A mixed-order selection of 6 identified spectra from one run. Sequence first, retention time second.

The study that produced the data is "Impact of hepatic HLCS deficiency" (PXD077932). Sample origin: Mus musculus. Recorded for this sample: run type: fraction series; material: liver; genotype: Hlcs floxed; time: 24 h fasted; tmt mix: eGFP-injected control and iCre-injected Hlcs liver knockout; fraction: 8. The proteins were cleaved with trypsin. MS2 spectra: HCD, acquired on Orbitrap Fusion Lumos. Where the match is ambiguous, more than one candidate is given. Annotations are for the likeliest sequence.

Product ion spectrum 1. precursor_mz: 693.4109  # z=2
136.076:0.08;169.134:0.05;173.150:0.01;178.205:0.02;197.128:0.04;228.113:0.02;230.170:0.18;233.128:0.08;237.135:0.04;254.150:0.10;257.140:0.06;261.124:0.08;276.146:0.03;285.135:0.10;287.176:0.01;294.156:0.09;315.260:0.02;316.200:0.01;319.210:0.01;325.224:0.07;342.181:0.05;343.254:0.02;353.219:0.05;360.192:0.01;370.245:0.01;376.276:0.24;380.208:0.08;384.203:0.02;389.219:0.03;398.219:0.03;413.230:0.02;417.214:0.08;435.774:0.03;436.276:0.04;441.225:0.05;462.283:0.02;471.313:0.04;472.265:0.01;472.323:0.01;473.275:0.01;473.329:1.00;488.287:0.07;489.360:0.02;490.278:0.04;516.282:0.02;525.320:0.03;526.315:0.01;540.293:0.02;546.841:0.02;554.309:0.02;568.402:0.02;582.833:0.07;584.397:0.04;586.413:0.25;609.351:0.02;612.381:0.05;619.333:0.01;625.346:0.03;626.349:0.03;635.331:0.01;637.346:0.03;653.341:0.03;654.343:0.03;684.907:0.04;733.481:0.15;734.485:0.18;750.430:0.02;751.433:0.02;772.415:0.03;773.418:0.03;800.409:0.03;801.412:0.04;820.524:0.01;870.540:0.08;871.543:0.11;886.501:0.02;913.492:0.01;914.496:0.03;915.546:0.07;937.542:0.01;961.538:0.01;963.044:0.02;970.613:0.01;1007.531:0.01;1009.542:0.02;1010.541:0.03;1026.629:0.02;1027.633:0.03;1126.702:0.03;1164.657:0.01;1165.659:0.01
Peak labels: y1+ +K(+229.16) at 376.28; y2+ +P at 473.33; y3+ +L at 586.41; y4+ +F at 733.48; y5+ +H at 870.54; y5++ at 435.77; y7+ +GV at 1026.63; b2+ +YP at 261.12; b3+ +V at 360.19; b4+ +G at 417.21; b5+ +V at 516.28; b6+ +H at 653.34; b7+ +F at 800.41; b8+ +L at 913.49; b9+ +P at 1010.54; y3-H2O+ at 568.40; b3-H2O+ at 342.18; b6-H2O+ at 635.33; a2+ at 233.13; a4+ at 389.22; a5+ at 488.29; a6+ at 625.35; a7+ at 772.42; int(PV-CO) at 169.13; int(PV) at 197.13; int(VH) at 237.14; int(PVG) at 254.15; int(HF-CO) at 257.14; int(HF) at 285.14; int(GVH) at 294.16; int(PVGV) at 353.22; int(VHF) at 384.20; int(HFL) at 398.22; int(GVHF) at 441.23; int(PVGVH) at 490.28; int(PVGVHF) at 637.35; Imm-Y at 136.08; tag ion at 230.17
Peptide: YPVGVHFLPK(+229.16)
Certainty: 99%
Elution time: 54.2 minutes

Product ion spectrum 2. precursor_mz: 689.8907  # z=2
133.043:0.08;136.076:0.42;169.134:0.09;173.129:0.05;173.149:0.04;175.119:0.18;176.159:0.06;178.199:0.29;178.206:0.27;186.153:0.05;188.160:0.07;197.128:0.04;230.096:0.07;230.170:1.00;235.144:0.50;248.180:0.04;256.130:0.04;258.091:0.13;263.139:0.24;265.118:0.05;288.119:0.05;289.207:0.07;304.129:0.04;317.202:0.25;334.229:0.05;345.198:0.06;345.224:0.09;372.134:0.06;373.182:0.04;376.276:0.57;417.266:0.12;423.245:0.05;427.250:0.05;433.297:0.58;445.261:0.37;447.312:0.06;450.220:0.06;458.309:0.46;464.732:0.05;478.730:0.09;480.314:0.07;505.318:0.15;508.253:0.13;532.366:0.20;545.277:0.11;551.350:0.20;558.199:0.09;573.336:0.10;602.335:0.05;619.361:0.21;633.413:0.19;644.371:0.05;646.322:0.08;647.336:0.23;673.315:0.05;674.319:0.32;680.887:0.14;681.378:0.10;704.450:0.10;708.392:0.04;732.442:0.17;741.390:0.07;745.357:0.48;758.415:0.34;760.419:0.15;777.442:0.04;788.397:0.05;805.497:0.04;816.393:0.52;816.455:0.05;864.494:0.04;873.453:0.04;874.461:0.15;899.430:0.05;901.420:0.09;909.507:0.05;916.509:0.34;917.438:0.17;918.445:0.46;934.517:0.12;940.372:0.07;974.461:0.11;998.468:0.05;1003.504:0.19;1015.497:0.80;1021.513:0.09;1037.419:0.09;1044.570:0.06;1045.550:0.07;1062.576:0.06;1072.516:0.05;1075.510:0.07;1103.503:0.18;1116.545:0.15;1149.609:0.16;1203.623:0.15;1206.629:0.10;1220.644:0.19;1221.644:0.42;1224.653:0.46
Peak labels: y1+ +K(+229.16) at 376.28; y2+ +E at 505.32; y3+ +N at 619.36; y4+ +L at 732.44; y5+ +W(+15.99) at 934.52; y6+ +Q at 1062.58; b1+ +(+229.16)-S at 317.20; b2+ +Q at 445.26; b3+ +W(+15.99) at 647.34; b4+ +L at 760.42; b5+ +N at 874.46; b6+ +E at 1003.50; y3-NH3+ at 602.34; y5-H2O+ at 916.51; y6-H2O+ at 1044.57; y6-NH3+ at 1045.55; b2-H2O+ at 427.25; a1+ at 289.21; a2+ at 417.27; parent-H2O++ at 680.89; parent-NH3++ at 681.38; tag ion at 230.17
Peptide: (+229.16)-SQW(+15.99)LNEK(+229.16)
Certainty: 90%
Elution time: 44.6 minutes

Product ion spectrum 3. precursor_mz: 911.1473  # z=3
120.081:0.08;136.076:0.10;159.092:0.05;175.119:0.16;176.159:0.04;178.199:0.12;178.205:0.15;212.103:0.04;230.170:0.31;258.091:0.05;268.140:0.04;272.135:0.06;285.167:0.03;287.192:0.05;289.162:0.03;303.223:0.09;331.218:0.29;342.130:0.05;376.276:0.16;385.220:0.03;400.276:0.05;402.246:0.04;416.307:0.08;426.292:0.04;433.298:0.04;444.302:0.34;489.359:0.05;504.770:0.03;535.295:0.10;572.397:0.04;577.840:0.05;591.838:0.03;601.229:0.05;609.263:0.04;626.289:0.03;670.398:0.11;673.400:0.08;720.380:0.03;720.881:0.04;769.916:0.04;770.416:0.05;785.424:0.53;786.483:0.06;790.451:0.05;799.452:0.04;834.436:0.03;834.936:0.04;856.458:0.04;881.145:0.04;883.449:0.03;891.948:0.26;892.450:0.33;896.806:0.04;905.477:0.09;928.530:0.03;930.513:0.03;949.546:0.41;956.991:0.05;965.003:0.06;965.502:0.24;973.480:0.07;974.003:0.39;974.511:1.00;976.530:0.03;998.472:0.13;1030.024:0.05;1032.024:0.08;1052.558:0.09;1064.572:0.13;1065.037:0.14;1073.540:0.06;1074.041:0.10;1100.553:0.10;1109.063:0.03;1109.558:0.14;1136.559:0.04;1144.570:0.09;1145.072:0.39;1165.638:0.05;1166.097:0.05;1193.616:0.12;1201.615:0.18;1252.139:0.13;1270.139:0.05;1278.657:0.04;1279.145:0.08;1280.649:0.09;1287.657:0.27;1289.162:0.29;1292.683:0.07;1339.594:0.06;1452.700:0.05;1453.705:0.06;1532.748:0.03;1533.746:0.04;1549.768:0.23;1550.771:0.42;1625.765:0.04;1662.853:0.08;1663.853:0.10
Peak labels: y1+ +R at 175.12; y2+ +N at 289.16; y3+ +L at 402.25; y6+ +SAI at 673.40; y7+ +L at 786.48; y8+ +Y at 949.55; y9+ +D at 1064.57; y10+ +E at 1193.62; y11+ +V at 1292.68; y13+ +PC(+57.02) at 1549.77; y14+ +L at 1662.85; y16++ +QR at 974.00; y19++ +PED at 1144.57; b1+ +(+229.16)-T at 331.22; b2+ +L at 444.30; b4+ +PE at 670.40; b5+ +D at 785.42; b7++ +QR at 535.30; b8++ +L at 591.84; b10++ +PC(+57.02) at 720.38; b11++ +V at 769.92; b12++ +E at 834.44; b13++ +D at 891.95; b14++ +Y at 973.48; b15++ +L at 1030.02; b16++ +S at 1073.54; b17++ +A at 1109.06; y2-NH3+ at 272.14; y3-NH3+ at 385.22; y13-NH3+ at 1532.75; y16-H2O++ at 965.00; y16-NH3++ at 965.50; b2-H2O+ at 426.29; b7-NH3+ at 1052.56; b8-NH3+ at 1165.64; b17-NH3++ at 1100.55; a1+ at 303.22; a2+ at 416.31; parent-NH3+++ at 905.48; int(PC(+57.02)) at 258.09; int(QR) at 285.17; int(PED) at 342.13; int(PC(+57.02)VED) at 601.23; int(PEDQR) at 626.29; Imm-Y at 136.08; tag ion at 230.17; b10++ isotope at 720.88; b11++ isotope at 770.42; b12++ isotope at 834.94; b13++ isotope at 892.45; b16++ isotope at 1074.04; y13-NH3+ isotope at 1533.75; y13+ isotope at 1550.77; y14+ isotope at 1663.85
Peptide: (+229.16)-TLPEDQRLPC(+57.02)VEDYLSAILNR
Certainty: 99%
Elution time: 75.3 minutes

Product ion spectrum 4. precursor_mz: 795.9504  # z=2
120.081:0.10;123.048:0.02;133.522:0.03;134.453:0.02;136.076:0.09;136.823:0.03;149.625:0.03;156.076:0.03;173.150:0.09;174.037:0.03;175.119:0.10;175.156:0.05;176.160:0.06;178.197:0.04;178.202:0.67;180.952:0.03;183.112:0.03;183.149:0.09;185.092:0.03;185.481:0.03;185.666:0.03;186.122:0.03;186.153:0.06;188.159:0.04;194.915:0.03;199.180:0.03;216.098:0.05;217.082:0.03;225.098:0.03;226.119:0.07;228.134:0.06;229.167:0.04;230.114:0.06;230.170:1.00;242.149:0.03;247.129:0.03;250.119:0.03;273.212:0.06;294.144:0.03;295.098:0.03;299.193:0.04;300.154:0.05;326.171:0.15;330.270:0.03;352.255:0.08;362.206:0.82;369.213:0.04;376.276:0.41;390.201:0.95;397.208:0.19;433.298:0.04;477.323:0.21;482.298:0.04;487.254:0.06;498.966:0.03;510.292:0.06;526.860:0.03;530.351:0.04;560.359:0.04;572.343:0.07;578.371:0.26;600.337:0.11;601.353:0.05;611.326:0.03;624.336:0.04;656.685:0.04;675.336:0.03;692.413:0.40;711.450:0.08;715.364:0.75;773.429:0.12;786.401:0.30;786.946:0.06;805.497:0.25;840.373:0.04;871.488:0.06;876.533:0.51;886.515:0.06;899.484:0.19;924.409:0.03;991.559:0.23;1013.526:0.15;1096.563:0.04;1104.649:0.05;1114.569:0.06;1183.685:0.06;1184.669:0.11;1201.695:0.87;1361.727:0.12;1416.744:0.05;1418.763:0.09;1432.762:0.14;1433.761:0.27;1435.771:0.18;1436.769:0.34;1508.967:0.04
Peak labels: y1+ +K(+229.16) at 376.28; y2+ +T at 477.32; y3+ +T at 578.37; y4+ +N at 692.41; y5+ +L at 805.50; y6+ +A at 876.53; y7+ +D at 991.56; y8+ +L at 1104.65; y9+ +P at 1201.70; y9++ at 601.35; b1+ +(+229.16)-C(+57.02) at 390.20; b2+ +P at 487.25; b3+ +L at 600.34; b4+ +D at 715.36; b5+ +A at 786.40; b6+ +L at 899.48; b7+ +N at 1013.53; b8+ +T at 1114.57; y3-H2O+ at 560.36; y9-H2O+ at 1183.69; y9-NH3+ at 1184.67; b8-H2O+ at 1096.56; a1+ at 362.21; a3+ at 572.34; a6+ at 871.49; parent-H2O++ at 786.95; int(NT) at 216.10; int(LN) at 228.13; int(LDA) at 300.15; int(PLD) at 326.17; int(PLDA) at 397.21; int(PLDAL) at 510.29; int(PLDALN) at 624.34; tag ion at 230.17
Peptide: (+229.16)-C(+57.02)PLDALNTTK(+229.16)
Certainty: 99%
Elution time: 56.0 minutes

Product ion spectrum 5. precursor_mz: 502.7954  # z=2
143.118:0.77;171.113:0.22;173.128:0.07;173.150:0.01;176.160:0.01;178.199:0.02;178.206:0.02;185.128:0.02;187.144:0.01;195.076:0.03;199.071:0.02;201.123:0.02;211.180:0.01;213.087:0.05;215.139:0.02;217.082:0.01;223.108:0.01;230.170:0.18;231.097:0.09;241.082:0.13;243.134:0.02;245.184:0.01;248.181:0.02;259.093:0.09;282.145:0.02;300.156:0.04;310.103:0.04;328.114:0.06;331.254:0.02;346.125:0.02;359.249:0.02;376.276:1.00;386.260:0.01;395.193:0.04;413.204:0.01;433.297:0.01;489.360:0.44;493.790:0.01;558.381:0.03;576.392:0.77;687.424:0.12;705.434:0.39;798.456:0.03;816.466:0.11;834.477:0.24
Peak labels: y1+ +K(+229.16) at 376.28; y2+ +L at 489.36; y3+ +S at 576.39; y4+ +E at 705.43; y5+ +E at 834.48; b2+ +GI at 171.11; b3+ +E at 300.16; y1-NH3+ at 359.25; y3-H2O+ at 558.38; y4-H2O+ at 687.42; y5-H2O+ at 816.47; b3-H2O+ at 282.15; a2+ at 143.12; parent-H2O++ at 493.79; int(SL-CO) at 173.13; int(ES-H2O) at 199.07; int(SL) at 201.12; int(IE-CO) at 215.14; int(ES) at 217.08; int(EE-CO) at 231.10; int(EE-H2O) at 241.08; int(IE) at 243.13; int(EE) at 259.09; int(EES-H2O) at 328.11; int(EES) at 346.13; tag ion at 230.17
Peptide: GIEESLK(+229.16)
Certainty: 99%
Elution time: 38.2 minutes

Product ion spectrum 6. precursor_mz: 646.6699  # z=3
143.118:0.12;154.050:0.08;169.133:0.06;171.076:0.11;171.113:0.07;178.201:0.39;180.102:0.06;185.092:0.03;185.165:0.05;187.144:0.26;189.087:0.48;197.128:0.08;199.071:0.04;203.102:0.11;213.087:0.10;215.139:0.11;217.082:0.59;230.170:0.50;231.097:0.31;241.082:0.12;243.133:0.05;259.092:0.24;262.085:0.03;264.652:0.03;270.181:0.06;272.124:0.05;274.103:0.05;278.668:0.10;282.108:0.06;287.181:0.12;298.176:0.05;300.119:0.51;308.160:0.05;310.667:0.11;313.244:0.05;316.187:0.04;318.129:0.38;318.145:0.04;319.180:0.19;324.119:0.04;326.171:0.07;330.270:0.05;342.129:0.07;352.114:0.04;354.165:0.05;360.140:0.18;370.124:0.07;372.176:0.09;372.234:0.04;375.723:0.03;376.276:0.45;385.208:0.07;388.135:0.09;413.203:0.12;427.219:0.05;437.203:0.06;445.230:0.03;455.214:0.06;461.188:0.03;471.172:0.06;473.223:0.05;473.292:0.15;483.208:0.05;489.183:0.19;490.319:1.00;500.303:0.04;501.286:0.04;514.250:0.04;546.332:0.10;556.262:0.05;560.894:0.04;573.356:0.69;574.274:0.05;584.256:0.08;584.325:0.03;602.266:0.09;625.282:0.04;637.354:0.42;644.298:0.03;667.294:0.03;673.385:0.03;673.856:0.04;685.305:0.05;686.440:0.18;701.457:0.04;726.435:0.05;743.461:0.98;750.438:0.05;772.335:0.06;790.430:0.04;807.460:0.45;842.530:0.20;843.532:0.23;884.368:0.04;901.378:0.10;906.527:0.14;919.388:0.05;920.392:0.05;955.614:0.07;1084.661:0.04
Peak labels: y1+ +K(+229.16) at 376.28; y2+ +N at 490.32; y3+ +M(+15.99) at 637.35; y3++ at 319.18; y4+ +L at 750.44; y4++ at 375.72; y5+ +G at 807.46; y6+ +V at 906.53; b2+ +SE at 217.08; b3+ +T at 318.13; b8+ at 919.39; y2-NH3+ at 473.29; y3-CH4SO+ at 573.36; y3-CH4SO++ at 287.18; y3-NH3++ at 310.67; y4-CH4SO+ at 686.44; y5-CH4SO+ at 743.46; y5-NH3+ at 790.43; y6-CH4SO+ at 842.53; y7-CH4SO+ at 955.61; y8-CH4SO+ at 1084.66; b2-H2O+ at 199.07; b3-H2O+ at 300.12; b4-H2O+ at 413.20; b5-H2O+ at 514.25; b7-H2O+ at 772.34; b8-H2O+ at 901.38; a2+ at 189.09; int(LVG) at 270.18; int(TIT-H2O) at 298.18; int(TIT) at 316.19; int(TEE-H2O) at 342.13; int(EEL-H2O) at 354.17; int(TEE) at 360.14; int(EEE-H2O) at 370.12; int(EEL) at 372.18; int(EEE) at 388.14; int(ETIT) at 445.23; int(ITEE) at 473.22; int(TEEE) at 489.18; tag ion at 230.17; b8+ isotope at 920.39
Peptide: SETITEEELVGLM(+15.99)NK(+229.16)
Certainty: 99%
Elution time: 59.5 minutes